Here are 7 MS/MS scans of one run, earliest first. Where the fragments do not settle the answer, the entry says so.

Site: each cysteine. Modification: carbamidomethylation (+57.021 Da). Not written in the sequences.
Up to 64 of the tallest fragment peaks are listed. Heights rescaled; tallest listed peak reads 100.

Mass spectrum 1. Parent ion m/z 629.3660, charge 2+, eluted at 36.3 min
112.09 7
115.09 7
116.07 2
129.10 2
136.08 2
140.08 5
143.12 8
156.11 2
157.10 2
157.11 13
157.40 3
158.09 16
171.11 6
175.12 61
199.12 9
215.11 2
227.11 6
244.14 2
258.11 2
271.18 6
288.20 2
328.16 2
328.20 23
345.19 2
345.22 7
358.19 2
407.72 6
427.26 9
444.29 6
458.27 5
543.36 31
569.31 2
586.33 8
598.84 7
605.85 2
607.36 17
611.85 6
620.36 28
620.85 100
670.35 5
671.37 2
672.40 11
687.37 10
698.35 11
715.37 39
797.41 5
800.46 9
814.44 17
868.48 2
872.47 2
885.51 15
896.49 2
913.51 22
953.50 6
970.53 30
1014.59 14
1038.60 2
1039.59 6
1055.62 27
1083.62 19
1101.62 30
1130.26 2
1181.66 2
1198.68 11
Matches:
- RSTLQEVVGIR	99%
Modifications: none
Chemical formula: C53H96N18O17
Calculated monoisotopic mass: 1256.7201 Da
Matched intensity: 86%
Organism: Homo sapiens
Order not fixed by the main ion series: none
Ions assigned:
112.09	Imm-R-NH3
129.10	internal VG-CO
143.12	internal GI-CO
157.10	internal VG
157.11	y1-H2O
158.09	y1-NH3
171.11	internal GI
175.12	y1
227.11	b2-NH3
244.14	b2
258.11	internal QE
271.18	y2-NH3
288.20	y2
328.16	b3-NH3
328.20	y3-NH3
345.19	b3
345.22	y3
358.19	b6++
407.72	b7++
427.26	y4-NH3
444.29	y4
458.27	b4
543.36	y5
586.33	b5
620.36	parent-H2O++
620.85	parent-NH3++
672.40	y6
687.37	a6
698.35	b6-NH3
715.37	b6
797.41	b7-NH3
800.46	y7
814.44	b7
885.51	a8
896.49	b8-NH3
913.51	b8
953.50	b9-NH3
970.53	b9
1014.59	y9
1055.62	a10
1083.62	b10
1101.62	y10

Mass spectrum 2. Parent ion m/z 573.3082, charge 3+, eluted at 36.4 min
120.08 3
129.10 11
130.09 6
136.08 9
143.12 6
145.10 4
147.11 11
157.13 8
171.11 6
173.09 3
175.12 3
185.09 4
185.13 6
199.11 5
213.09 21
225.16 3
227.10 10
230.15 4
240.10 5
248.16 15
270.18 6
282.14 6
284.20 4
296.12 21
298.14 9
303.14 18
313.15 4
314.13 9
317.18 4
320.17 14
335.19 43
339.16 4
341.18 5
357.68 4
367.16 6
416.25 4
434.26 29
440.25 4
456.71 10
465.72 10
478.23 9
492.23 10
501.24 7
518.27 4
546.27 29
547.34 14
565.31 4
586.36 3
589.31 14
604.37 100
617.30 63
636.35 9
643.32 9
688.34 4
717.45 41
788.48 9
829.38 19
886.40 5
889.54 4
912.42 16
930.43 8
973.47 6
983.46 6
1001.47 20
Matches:
- YRPEAPDTALGIVSTK	99%
Modifications: none
Chemical formula: C76H124N20O25
Calculated monoisotopic mass: 1716.9046 Da
Matched intensity: 89%
Organism: Homo sapiens
Order not fixed by the main ion series: Y1-R2, P3-E4
Ions assigned:
129.10	y1-H2O
130.09	y1-NH3
136.08	Imm-Y
143.12	internal LG-CO
145.10	internal TA-CO
147.11	y1
157.13	internal AL-CO
171.11	internal LG
173.09	internal TA
185.09	internal PD-CO
185.13	internal AL
199.11	internal PE-CO
213.09	internal PD
227.10	internal PE
230.15	y2-H2O
248.16	y2
270.18	internal GIV
284.20	internal LGI
296.12	internal PDT-H2O
298.14	internal PEA
303.14	b2-NH3
314.13	internal PDT
317.18	y3-H2O
320.17	b2
335.19	y3
357.68	b6++
416.25	y4-H2O
434.26	y4
456.71	b8-H2O++
465.72	b8++
492.23	b9-H2O++
501.24	b9++
518.27	a4
546.27	b4
547.34	y5
586.36	y6-H2O
589.31	a5
604.37	y6
617.30	b5
717.45	y7
788.48	y8
829.38	b7
889.54	y9
912.42	b8-H2O
930.43	b8
973.47	a9
983.46	b9-H2O
1001.47	b9

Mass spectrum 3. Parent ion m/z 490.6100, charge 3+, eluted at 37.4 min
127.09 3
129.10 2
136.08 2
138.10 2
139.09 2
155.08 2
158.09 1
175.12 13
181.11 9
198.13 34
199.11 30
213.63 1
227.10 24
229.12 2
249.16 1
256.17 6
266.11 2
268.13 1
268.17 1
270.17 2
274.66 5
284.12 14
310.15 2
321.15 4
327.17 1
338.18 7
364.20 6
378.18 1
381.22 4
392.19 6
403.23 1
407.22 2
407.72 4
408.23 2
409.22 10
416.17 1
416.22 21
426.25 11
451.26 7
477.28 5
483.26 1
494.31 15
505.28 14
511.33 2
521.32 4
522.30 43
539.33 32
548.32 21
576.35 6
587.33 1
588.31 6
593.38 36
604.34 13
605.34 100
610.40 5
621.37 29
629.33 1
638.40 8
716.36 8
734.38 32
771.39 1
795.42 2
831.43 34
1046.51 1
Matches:
- [Acetyl]-REVLVPEGPLYR	99%
Modifications: acetylation on the N-terminus
Chemical formula: C67H108N18O19
Calculated monoisotopic mass: 1468.8038 Da
Matched intensity: 63%
Organism: Homo sapiens
Order not fixed by the main ion series: R1-V3, L4-V5
Ions assigned:
127.09	internal GP-CO
136.08	Imm-Y
155.08	internal GP
158.09	y1-NH3
175.12	y1
199.11	internal PE-CO
227.10	internal PE
229.12	internal EV
266.11	internal PEG-H2O
268.17	internal GPL
274.66	y4++
284.12	internal PEG
310.15	b2-H2O
321.15	y2-NH3
338.18	y2
407.22	y7-H2O++
409.22	b3-H2O
416.22	y7++
451.26	y3
522.30	y9++
548.32	y4
588.31	y5-NH3
605.34	y5
621.37	b5-H2O
716.36	y6-H2O
734.38	y6
831.43	y7

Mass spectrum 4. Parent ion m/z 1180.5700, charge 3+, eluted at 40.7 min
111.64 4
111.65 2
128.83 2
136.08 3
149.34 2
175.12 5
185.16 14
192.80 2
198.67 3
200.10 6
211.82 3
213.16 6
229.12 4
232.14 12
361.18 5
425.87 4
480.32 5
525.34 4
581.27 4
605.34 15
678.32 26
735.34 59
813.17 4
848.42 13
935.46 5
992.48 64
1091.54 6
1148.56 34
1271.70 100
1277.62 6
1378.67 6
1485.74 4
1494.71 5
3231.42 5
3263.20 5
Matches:
- SVGWEMAPAGAPGPGRLVAQ[Deamidated]LDTEGVGSLGPGYEGR	50%
- SVGWEMAPAGAPGPGRLVAQLDTEGVGSLGPGYEGR selected as M+1	40%
The extra dalton could be deamidation or an isotope peak.
Organism: Homo sapiens
Ions assigned for the leading candidate:
136.08	Imm-Y
175.12	y1
185.16	internal LV-CO
200.10	internal AGA
213.16	internal LV
229.12	internal LD
232.14	y2
361.18	y3
581.27	y5
678.32	y6
735.34	y7
848.42	y8
935.46	y9
992.48	y10
1091.54	y11
1148.56	y12
1277.62	y13
1378.67	y14

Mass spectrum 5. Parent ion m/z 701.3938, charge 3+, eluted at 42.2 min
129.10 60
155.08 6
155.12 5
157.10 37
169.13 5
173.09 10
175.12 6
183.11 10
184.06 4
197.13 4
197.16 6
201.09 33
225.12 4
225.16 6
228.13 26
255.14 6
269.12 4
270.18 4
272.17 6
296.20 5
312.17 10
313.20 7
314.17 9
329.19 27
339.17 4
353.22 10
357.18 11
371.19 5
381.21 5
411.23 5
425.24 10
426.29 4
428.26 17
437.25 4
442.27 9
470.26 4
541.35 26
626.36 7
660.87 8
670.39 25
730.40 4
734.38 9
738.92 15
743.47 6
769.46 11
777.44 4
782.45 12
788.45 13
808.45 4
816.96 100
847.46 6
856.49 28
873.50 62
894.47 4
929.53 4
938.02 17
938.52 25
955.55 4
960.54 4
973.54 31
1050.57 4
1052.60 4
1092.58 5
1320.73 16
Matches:
- GVAELGVRPGGGPVSVELVGPR	99%
Modifications: none
Chemical formula: C92H156N28O28
Calculated monoisotopic mass: 2101.1644 Da
Matched intensity: 85%
Organism: Homo sapiens
Order not fixed by the main ion series: G1-V2, P9-G12
Ions assigned:
129.10	a2
155.08	internal PG
157.10	b2
169.13	internal PV-CO
173.09	internal AE-CO
175.12	y1
197.13	internal PV
201.09	internal AE
228.13	b3
269.12	internal PGGG
270.18	internal LGV
272.17	y2
312.17	y3-NH3
313.20	internal GVR
314.17	internal AEL
329.19	y3
339.17	b4-H2O
357.18	b4
371.19	internal AELG
411.23	y4-NH3
428.26	y4
442.27	a5
470.26	b5
541.35	y5
660.87	y14++
670.39	y6
730.40	y15-NH3++
738.92	y15++
769.46	y7
782.45	b8
788.45	y16++
808.45	y17-NH3++
816.96	y17++
856.49	y8
873.50	y18++
938.02	y19++
938.52	y9-NH3
955.55	y9
973.54	y20++
1050.57	b12
1052.60	y10
1320.73	y14

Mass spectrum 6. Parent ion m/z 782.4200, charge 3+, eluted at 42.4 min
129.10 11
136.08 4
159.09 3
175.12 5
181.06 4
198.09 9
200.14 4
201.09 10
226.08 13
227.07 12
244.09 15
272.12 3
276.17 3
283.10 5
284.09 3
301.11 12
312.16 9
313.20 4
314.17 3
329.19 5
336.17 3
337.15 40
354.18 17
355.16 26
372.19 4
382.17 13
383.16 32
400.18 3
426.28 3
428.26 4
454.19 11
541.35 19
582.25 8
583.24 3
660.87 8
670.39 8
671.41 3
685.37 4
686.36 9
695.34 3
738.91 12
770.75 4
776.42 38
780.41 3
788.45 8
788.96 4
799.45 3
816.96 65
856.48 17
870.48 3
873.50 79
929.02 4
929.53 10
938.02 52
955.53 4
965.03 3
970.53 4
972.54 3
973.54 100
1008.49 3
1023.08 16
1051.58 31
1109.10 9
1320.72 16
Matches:
- QDGVAELGVRPGGGPVSVELVGPR	99%
Modifications: none
Chemical formula: C101H169N31O33
Calculated monoisotopic mass: 2344.2499 Da
Matched intensity: 79%
Organism: Homo sapiens
Order not fixed by the main ion series: P11-V16, S17-V18, G22-P23
Ions assigned:
175.12	y1
201.09	internal AE
226.08	b2-H2O
227.07	b2-NH3
244.09	b2
272.12	internal DGV
283.10	b3-H2O
284.09	b3-NH3
301.11	b3
312.16	y3-NH3
313.20	internal GVR
314.17	internal AEL
329.19	y3
372.19	a4
382.17	b4-H2O
383.16	b4-NH3
400.18	b4
426.28	internal LGVR
428.26	y4
454.19	b5-NH3
541.35	y5
582.25	b6-H2O
583.24	b6-NH3
660.87	y14++
670.39	y6
695.34	b7-H2O
738.91	y15++
776.42	parent-H2O+++
788.45	y16++
816.96	y17++
856.48	y8
873.50	y18++
929.02	y19-H2O++
938.02	y19++
965.03	y20-NH3++
973.54	y20++
1023.08	y21++
1051.58	y22++
1109.10	y23++
1320.72	y14

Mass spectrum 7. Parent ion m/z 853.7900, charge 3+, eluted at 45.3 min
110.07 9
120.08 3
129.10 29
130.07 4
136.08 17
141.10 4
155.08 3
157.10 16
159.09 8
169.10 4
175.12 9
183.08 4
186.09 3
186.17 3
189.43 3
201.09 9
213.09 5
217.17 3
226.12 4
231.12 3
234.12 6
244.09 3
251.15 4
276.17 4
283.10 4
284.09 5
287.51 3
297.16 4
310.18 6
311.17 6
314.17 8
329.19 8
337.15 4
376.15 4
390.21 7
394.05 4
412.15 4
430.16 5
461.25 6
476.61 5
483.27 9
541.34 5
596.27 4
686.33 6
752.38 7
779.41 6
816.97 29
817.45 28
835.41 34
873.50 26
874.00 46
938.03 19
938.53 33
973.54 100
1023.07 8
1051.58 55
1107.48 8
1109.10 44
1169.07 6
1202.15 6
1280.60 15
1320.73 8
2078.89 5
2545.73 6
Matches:
- GVGQ[Deamidated]DGVAELGVRPGGGPVSVELVGPR	55%
- GVGQDGVAELGVRPGGGPVSVELVGPR selected as M+1	35%
The extra dalton could be deamidation or an isotope peak.
Organism: Homo sapiens
Ions assigned for the leading candidate:
129.10	a2
155.08	internal PG
157.10	b2
175.12	y1
183.08	internal AE-H2O
201.09	internal AE
311.17	internal GGPV
314.17	internal AEL
329.19	y3
541.34	y5
596.27	b7-H2O
816.97	y17++
873.50	y18++
874.00	y18++ isotope
938.03	y19++
938.53	y9-NH3
973.54	y20++
1023.07	y21++
1051.58	y22++
1109.10	y23++
1202.15	y25++
1320.73	y14

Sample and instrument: Organism(s): Homo sapiens. Method used for fragmentation: HCD.